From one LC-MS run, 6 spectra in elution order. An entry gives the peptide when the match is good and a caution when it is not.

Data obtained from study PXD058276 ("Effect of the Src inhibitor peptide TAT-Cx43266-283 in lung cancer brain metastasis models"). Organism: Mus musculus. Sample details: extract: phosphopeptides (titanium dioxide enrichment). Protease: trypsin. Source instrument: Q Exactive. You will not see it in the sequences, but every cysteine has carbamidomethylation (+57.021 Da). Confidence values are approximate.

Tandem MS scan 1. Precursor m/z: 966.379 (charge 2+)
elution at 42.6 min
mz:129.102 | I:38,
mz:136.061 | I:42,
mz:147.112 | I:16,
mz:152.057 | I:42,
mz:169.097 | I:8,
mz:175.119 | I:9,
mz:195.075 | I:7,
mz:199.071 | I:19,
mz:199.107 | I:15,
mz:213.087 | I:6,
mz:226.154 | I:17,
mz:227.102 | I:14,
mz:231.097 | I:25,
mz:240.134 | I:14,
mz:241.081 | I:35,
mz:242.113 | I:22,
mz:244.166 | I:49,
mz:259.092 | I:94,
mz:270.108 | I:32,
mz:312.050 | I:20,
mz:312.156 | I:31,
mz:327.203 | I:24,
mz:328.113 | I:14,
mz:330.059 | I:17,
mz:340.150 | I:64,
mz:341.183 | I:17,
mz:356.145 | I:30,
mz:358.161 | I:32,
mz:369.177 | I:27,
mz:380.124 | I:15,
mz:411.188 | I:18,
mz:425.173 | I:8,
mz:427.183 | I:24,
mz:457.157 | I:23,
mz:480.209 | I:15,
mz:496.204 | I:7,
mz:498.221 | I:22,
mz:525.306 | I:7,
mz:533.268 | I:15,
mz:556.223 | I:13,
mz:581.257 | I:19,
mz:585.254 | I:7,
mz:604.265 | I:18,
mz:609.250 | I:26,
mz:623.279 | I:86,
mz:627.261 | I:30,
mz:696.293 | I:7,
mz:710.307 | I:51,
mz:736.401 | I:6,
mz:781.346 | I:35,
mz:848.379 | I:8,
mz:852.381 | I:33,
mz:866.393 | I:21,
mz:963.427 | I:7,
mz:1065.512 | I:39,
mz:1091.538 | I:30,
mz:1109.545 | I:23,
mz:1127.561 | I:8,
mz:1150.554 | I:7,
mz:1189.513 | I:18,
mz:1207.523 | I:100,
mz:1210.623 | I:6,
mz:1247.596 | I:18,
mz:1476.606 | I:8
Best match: EEVAS(+79.97)EPEEAASPTT(+79.97)PK
Estimated confidence: confident
Other possibilities: none close
Interpreted peaks:
1207.523 → y(11)
259.092 → b(2)
623.279 → y(5)
340.150 → b(3)-H2O
710.307 → y(6)
244.166 → y(2)
129.102 → y(1)-H2O
781.346 → y(7)
241.081 → b(2)-H2O
852.381 → y(8)
358.161 → b(3)
627.261 → b(6)-H3PO4
356.145 → EPE internal
231.097 → a(2)
427.183 → PEEA internal
327.203 → y(3)-H3PO4
1109.545 → y(11)-H3PO4
498.221 → b(5)-H3PO4
604.265 → y(11)²⁺
411.188 → b(4)-H2O
1189.513 → y(11)-H2O
226.154 → y(2)-H2O
147.112 → y(1)
380.124 → PTT(+79.97) internal
199.107 → PT internal
227.102 → EP internal
525.306 → y(5)-H3PO4
585.254 → PEEAAS internal
963.427 → y(9)-H2O

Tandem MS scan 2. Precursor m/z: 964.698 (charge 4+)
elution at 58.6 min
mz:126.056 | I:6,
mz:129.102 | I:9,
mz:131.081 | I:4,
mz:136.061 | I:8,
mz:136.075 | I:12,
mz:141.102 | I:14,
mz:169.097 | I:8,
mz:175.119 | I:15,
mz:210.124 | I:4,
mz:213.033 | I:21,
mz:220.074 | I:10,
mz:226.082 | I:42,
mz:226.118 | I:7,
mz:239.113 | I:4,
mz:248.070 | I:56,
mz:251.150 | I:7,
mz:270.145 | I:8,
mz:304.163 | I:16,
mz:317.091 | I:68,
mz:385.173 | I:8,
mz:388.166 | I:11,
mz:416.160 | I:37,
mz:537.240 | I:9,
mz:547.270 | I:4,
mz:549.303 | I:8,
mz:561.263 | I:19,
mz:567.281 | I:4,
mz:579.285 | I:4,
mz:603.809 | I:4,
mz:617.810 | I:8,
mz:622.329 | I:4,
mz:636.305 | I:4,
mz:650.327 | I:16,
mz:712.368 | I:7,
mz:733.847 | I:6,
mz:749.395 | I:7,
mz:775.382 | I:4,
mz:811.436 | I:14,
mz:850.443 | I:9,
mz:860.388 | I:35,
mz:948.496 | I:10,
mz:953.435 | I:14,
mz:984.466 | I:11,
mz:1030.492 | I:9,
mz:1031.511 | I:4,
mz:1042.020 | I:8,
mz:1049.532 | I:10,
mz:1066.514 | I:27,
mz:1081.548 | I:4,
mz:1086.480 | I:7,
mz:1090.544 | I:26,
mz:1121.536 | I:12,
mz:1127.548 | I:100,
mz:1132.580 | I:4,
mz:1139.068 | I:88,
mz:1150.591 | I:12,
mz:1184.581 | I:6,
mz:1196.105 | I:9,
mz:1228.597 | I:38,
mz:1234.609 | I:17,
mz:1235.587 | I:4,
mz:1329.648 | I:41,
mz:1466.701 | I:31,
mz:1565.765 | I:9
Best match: SCS(+79.97)VTDTVAEQAHLPPPSVAYVHTTPGLPSGWEER
Estimated confidence: tentative
Other possibilities: SCSVTDT(+79.97)VAEQAHLPPPSVAYVHTTPGLPSGWEER [doubtful]; S(+79.97)CSVTDTVAEQAHLPPPSVAYVHTTPGLPSGWEER [doubtful]
Interpreted peaks, assuming the first:
1127.548 → y(10)
1139.068 → y(21)²⁺
317.091 → b(3)-H3PO4
248.070 → b(2)
1329.648 → y(12)
1228.597 → y(11)
416.160 → b(4)-H3PO4
860.388 → y(7)
1466.701 → y(13)
1090.544 → y(20)²⁺
304.163 → y(2)
175.119 → y(1)
136.075 → immonium Y
220.074 → a(2)
1030.492 → y(9)
1565.765 → y(14)
1042.020 → y(19)²⁺
549.303 → PPPSVA internal
251.150 → HL internal
733.847 → y(13)²⁺
1081.548 → y(20)-H2O²⁺
239.113 → HT internal

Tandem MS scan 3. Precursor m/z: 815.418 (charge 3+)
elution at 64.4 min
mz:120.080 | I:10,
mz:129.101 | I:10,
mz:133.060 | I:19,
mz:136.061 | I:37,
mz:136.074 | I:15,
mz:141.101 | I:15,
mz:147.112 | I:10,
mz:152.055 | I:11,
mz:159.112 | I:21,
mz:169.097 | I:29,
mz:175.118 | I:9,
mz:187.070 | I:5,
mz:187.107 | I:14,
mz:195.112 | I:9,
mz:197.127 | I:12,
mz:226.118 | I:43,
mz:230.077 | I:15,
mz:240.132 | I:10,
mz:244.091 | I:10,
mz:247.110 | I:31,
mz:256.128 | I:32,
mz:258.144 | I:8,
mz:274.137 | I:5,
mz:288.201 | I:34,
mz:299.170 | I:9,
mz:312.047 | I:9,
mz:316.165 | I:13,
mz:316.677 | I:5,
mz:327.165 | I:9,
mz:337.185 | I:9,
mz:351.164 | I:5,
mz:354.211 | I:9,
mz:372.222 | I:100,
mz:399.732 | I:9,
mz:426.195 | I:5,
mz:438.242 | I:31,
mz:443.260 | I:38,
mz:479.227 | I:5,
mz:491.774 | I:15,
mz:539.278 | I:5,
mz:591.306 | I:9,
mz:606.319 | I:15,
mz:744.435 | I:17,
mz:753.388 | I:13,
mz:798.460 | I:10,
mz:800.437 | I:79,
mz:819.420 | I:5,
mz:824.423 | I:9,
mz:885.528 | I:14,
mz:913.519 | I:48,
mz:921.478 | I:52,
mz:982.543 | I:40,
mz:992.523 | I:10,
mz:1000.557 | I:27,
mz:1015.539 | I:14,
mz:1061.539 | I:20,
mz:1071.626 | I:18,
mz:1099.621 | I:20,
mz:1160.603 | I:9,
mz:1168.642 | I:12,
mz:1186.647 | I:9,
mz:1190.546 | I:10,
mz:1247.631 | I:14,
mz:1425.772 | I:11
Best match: (+42.01)-AAPRPPPAISVSVS(+79.97)APAFYAPQK
Estimated confidence: confident
Other possibilities: none close
Interpreted peaks:
372.222 → y(3)
800.437 → b(8)
921.478 → y(8)
913.519 → b(9)
226.118 → PQ internal
982.543 → b(10)-H2O
443.260 → y(4)
256.128 → SVS-H2O internal
438.242 → b(4)
169.097 → AP internal
1000.557 → b(10)
159.112 → SV-CO internal
1099.621 → b(11)
1061.539 → y(10)-H3PO4
1071.626 → a(11)
141.101 → AP-CO internal
491.774 → b(10)-H2O²⁺
606.319 → y(5)
136.074 → immonium Y
885.528 → a(9)
1247.631 → y(12)-H3PO4
187.107 → SV internal
316.165 → PAF internal
753.388 → y(6)
1168.642 → b(12)-H2O
1425.772 → b(15)-H3PO4
147.112 → y(1)
992.523 → y(9)
120.080 → immonium F
240.132 → APA internal
129.101 → y(1)-H2O
1186.647 → b(12)
824.423 → y(7)
354.211 → y(3)-H2O
195.112 → PP internal
1160.603 → y(11)-H3PO4
258.144 → y(2)-NH3
274.137 → SVS internal
479.227 → PAFY internal
316.677 → b(6)²⁺

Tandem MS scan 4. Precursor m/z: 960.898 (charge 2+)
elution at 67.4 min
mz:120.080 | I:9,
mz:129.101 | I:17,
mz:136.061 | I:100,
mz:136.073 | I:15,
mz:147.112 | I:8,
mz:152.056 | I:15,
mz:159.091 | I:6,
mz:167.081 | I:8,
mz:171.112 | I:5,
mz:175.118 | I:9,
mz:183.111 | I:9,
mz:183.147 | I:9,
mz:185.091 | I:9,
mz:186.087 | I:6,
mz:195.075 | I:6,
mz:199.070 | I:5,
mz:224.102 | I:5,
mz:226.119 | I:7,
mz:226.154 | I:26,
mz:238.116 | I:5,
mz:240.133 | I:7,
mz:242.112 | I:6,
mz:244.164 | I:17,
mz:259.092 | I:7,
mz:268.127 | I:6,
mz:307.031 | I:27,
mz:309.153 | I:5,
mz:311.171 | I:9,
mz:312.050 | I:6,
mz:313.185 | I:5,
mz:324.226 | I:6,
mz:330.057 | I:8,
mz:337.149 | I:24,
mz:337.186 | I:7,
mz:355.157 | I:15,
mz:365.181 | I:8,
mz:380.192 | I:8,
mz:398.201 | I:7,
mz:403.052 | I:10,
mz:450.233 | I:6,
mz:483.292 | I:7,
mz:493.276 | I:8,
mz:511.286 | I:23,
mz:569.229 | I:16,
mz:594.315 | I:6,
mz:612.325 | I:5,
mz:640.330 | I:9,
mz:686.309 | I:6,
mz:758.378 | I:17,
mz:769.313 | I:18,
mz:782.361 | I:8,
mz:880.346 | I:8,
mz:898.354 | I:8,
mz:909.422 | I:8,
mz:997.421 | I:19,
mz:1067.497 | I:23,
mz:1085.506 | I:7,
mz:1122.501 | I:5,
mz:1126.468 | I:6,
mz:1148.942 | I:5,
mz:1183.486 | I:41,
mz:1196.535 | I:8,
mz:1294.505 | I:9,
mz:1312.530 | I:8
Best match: AS(+79.97)LGSLEGEVEAEASS(+79.97)PK
Estimated confidence: leaning
Other possibilities: ASLGS(+79.97)LEGEVEAEASS(+79.97)PK [doubtful]
Interpreted peaks, assuming the first:
1183.486 → y(11)
226.154 → y(2)-H2O
511.286 → b(6)-H3PO4
997.421 → y(9)
769.313 → y(7)
129.101 → y(1)-H2O
244.164 → y(2)
569.229 → y(5)
640.330 → b(7)-H3PO4
1294.505 → y(12)-H2O
311.171 → b(4)-H3PO4
898.354 → y(8)
880.346 → y(8)-H2O
147.112 → y(1)
1312.530 → y(12)
398.201 → b(5)-H3PO4
1085.506 → y(11)-H3PO4
450.233 → y(9)-H3PO4²⁺
1126.468 → y(10)
313.185 → y(3)-H3PO4

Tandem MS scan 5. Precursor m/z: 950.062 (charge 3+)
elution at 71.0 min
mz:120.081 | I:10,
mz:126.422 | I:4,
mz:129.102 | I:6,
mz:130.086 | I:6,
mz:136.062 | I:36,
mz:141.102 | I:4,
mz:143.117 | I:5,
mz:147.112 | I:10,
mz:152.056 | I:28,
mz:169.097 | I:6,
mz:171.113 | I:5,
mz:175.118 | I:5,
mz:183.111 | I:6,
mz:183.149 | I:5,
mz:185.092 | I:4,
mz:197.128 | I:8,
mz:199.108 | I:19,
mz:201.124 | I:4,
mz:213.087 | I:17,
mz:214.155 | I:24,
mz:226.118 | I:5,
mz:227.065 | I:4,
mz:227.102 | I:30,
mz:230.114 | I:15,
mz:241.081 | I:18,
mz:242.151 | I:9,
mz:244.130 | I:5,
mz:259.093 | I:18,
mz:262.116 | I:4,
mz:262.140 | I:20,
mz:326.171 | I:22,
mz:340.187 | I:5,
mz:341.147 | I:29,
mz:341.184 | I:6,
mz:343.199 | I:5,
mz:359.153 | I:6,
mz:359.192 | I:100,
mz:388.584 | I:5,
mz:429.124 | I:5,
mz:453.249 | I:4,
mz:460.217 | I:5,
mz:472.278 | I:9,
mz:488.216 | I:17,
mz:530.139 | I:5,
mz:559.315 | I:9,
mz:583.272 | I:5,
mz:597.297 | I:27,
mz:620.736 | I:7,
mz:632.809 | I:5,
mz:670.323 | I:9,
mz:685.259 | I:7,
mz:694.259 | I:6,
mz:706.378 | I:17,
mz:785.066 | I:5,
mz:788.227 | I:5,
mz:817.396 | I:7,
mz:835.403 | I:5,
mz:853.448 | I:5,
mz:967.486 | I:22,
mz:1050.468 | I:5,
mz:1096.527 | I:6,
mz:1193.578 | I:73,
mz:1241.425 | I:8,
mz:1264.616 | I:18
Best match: QITQEDDDS(+79.97)DEEVAPENFFSLPDK
Estimated confidence: confident
Other possibilities: none close
Interpreted peaks:
359.192 → y(3)
1193.578 → y(10)
227.102 → PE internal
341.147 → PEN internal
597.297 → y(10)²⁺
214.155 → a(2)
967.486 → y(8)
326.171 → b(3)-NH3
262.140 → y(2)
199.108 → PE-CO internal
1264.616 → y(11)
241.081 → EE-H2O internal
259.093 → EE internal
706.378 → y(6)
488.216 → PENF internal
213.087 → PD internal
230.114 → TQ internal
147.112 → y(1)
120.081 → immonium F
472.278 → y(4)
242.151 → b(2)
559.315 → y(5)
130.086 → y(1)-NH3
169.097 → AP internal
1096.527 → y(9)
129.102 → y(1)-H2O
341.184 → y(3)-H2O
183.111 → SL-H2O internal
343.199 → b(3)
171.113 → VA internal
853.448 → y(7)
583.272 → b(5)-NH3
632.809 → y(11)²⁺
244.130 → y(2)-H2O
143.117 → VA-CO internal
201.124 → SL internal
185.092 → PD-CO internal
453.249 → b(4)-H2O
141.102 → AP-CO internal

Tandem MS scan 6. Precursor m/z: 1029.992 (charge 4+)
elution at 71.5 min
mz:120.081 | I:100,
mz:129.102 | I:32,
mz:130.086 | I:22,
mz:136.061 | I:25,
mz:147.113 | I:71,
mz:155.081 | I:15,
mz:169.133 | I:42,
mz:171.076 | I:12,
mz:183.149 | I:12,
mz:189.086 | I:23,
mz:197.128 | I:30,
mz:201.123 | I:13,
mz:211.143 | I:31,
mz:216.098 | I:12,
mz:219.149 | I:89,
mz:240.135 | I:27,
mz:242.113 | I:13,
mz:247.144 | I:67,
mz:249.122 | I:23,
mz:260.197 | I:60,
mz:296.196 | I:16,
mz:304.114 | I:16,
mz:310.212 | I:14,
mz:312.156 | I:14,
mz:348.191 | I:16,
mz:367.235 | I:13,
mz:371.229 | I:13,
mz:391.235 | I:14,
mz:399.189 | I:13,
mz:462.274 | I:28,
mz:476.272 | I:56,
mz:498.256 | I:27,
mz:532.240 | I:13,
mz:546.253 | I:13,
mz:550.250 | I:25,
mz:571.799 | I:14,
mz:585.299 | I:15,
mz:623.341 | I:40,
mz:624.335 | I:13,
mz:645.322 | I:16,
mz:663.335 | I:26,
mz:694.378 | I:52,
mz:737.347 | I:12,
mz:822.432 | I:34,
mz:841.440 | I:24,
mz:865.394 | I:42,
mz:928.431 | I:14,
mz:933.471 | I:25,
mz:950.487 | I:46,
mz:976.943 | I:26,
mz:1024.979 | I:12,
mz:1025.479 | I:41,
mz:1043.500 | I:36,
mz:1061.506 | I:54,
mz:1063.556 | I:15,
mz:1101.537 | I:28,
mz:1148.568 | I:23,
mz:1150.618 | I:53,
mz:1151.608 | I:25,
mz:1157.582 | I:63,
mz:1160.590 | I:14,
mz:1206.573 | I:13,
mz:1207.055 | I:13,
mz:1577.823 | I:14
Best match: VFTSDISDPVVASTSQAPGMNLSHSAS(+79.97)SLSLQQAFSELK
Estimated confidence: doubtful
Other possibilities: VFTSDISDPVVASTSQAPGMNLSHS(+79.97)ASSLSLQQAFSELK [doubtful]; VFTSDISDPVVASTSQAPGMNLSHSASS(+79.97)LSLQQAFSELK [doubtful]; VFTSDISDPVVASTSQAPGMNLS(+79.97)HSASSLSLQQAFSELK [doubtful]
Interpreted peaks, assuming the first:
120.081 → immonium F
219.149 → a(2)
147.113 → y(1)
247.144 → b(2)
1157.582 → y(22)-H3PO4²⁺
260.197 → y(2)
476.272 → y(4)
1061.506 → b(10)
1150.618 → y(10)
694.378 → y(6)
950.487 → y(8)
169.133 → PV-CO internal
865.394 → b(8)
1025.479 → precursor-H2O⁴⁺
623.341 → y(5)
1043.500 → b(10)-H2O
822.432 → y(7)
129.102 → y(1)-H2O
197.128 → PV internal
663.335 → b(6)
933.471 → y(8)-NH3
550.250 → b(5)
249.122 → FT internal
189.086 → TS internal
130.086 → y(1)-NH3
304.114 → TSD internal
348.191 → b(3)
645.322 → b(6)-H2O
296.196 → PVV internal
155.081 → PG internal
1577.823 → y(15)-H3PO4
1160.590 → b(11)
312.156 → DPV internal
399.189 → SDPV internal
1206.573 → y(22)²⁺
367.235 → PVVA internal
201.123 → IS internal
532.240 → b(5)-H2O
371.229 → y(3)-H2O
216.098 → SQ internal
171.076 → TS-H2O internal